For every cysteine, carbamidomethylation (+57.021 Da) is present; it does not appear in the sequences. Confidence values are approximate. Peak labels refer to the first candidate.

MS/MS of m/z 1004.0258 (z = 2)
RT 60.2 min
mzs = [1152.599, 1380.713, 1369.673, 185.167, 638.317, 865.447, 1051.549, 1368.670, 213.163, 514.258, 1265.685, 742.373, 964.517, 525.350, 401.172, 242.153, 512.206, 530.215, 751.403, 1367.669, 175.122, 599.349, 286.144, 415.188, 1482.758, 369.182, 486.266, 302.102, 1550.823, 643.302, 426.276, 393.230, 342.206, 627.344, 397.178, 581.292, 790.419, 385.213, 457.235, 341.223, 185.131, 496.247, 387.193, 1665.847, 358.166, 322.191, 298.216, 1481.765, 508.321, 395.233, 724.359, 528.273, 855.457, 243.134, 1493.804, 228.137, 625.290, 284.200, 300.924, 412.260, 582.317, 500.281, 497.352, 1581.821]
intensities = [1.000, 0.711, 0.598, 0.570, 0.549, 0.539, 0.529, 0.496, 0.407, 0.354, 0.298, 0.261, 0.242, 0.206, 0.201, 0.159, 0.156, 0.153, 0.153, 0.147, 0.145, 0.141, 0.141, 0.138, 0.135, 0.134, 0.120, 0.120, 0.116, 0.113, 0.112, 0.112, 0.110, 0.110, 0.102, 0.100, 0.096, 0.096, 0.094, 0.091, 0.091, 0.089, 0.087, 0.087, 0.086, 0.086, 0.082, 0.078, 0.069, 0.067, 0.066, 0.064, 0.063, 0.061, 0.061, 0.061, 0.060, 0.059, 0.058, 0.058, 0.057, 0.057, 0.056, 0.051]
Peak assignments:
y1	175.122
a2	185.167
b2	213.163
internal NI	228.137
internal DGI	286.144
internal EDG	302.102
y2	322.191
b3	342.206
internal IED	358.166
y3	393.230
internal DGID	401.172
internal IEDG	415.188
b4	457.235
a5	486.266
b5-H2O	496.247
b5	514.258
y5	581.292
a6	599.349
b6	627.344
y6	638.317
b7-H2O	724.359
b7	742.373
y7	751.403
b8	855.457
y8	865.447
y9	964.517
y10	1051.549
y11	1152.599
y12	1265.685
y13	1380.713
y14	1493.804
y15	1550.823
y16	1665.847
Sequences that fit: {"VIEDGIDITSVNIGGMAFR": "99%"}
Precursor error: +11.3 ppm
Explained intensity: 67%
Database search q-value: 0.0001
From protein: Fructose-specific PTS enzymes: IIB component (levE, A0A2X0QLZ7)
Species: Brochothrix thermosphacta
Observed mass: 2006.037 Da
Stretches of unproven order: V1-I2, G15-M16

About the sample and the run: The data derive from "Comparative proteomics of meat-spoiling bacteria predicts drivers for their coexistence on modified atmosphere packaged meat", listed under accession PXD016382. Experimental condition: material: bacterial cells; medium: meat simulation medium; time: exponential growth phase. Protease: trypsin. MS2 spectra: HCD, acquired on Q Exactive HF-X.